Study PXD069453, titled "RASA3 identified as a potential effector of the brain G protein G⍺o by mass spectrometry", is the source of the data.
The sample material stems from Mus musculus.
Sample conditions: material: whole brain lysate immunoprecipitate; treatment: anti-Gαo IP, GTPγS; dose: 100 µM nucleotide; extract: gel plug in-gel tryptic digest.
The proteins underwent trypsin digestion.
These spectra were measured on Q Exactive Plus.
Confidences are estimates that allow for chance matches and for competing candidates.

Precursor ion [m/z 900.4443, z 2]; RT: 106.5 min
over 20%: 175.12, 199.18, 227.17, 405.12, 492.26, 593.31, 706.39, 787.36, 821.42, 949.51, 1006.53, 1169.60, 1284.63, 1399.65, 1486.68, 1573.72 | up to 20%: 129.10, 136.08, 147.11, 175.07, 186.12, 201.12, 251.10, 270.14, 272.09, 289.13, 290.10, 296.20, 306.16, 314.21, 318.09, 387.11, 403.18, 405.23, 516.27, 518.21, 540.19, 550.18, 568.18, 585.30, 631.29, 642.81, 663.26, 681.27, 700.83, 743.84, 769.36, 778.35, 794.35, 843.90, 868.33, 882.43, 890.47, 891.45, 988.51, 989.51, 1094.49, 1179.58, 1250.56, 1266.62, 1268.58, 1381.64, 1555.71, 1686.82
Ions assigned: 175.12 -> y1; 306.16 -> y2; 405.23 -> y3; 492.26 -> y4; 593.31 -> y5; 706.39 -> y6; 821.42 -> y7; 949.51 -> y8; 1006.53 -> y9; 1169.60 -> y10; 585.30 -> y10^2+; 1284.63 -> y11; 642.81 -> y11^2+; 1399.65 -> y12; 1486.68 -> y13; 743.84 -> y13^2+; 1573.72 -> y14; 787.36 -> y14^2+; 843.90 -> y15^2+; 227.17 -> b2; 314.21 -> b3; 516.27 -> b5; 631.29 -> b6; 794.35 -> b7; 1094.49 -> b10; 289.13 -> y2-NH3; 989.51 -> y9-NH3; 1266.62 -> y11-H2O; 1381.64 -> y12-H2O; 1555.71 -> y14-H2O; 778.35 -> y14-H2O^2+; 296.20 -> b3-H2O; 199.18 -> a2; 175.07 -> internal SS; 186.12 -> internal GK; 201.12 -> internal LS; 272.09 -> internal SSD-H2O; 290.10 -> internal SSD; 318.09 -> internal SDD; 403.18 -> internal LSSD; 405.12 -> internal SSDD; 136.08 -> imm Y
ID: ILSSDDYGKDLTSVMR
ID confidence: 0.99
PTMs: none | Chemical formula: C76H126N20O28S | Calculated mass: 1798.8771 Da | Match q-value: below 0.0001 | Source protein: Spectrin beta chain, non-erythrocytic 1 (Sptbn1, Q62261) | Position in protein: 660-675 | Neutral mass: 1798.874 Da